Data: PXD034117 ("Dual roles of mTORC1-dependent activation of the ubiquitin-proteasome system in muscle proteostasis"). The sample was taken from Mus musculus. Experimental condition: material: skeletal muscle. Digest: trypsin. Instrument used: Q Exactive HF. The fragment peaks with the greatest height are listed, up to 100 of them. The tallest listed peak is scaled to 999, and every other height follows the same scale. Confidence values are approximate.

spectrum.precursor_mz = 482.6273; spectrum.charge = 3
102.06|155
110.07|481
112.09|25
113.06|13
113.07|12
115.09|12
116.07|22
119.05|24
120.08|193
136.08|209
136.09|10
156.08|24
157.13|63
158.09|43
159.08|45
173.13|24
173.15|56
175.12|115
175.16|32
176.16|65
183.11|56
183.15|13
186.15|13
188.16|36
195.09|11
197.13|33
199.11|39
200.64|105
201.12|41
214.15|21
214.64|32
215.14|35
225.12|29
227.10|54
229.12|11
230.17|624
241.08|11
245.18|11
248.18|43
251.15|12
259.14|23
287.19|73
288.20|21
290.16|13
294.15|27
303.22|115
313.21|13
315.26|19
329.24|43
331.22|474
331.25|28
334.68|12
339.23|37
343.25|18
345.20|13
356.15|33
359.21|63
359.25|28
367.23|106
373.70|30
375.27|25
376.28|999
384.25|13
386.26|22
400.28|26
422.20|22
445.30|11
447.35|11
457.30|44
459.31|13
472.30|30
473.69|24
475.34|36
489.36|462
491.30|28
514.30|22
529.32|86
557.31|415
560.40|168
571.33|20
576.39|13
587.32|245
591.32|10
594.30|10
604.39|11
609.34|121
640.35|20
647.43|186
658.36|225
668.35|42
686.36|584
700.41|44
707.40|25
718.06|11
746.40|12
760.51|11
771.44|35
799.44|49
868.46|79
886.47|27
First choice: (tmt)-TPEELSAIK(tmt)
Conf.: very high
Formula: C59[13C]8H114N12[15N]2O20; Theoretical neutral mass: 1444.8543 Da; Matched intensity: 62%; Bonds covered: 7 of 8; Protein match: Annexin A5 (Anxa5, P48036); Residues: 116-124; Residues whose order the peaks leave open: P2-E3
Peak labels: y1 376.28 | tag ion 230.17 | b4 686.36 | b1 331.22 | y2 489.36 | b3 557.31 | a4 658.36 | y4 647.43 | y3 560.40 | immonium E 102.06 | a1 303.22 | a3 529.32 | b6-H2O 868.46 | int. LS-H2O 183.11 | int. PE 227.10 | b5 799.44 | int. SA 159.08 | b4-H2O 668.35 | int. LS 201.12 | int. PE-CO 199.11 | a5 771.44 | int. PEE 356.15 | y1-NH3 359.25 | b6 886.47 | a2 400.28 | int. LS-CO 173.13 | y2^2 245.18 | y5 760.51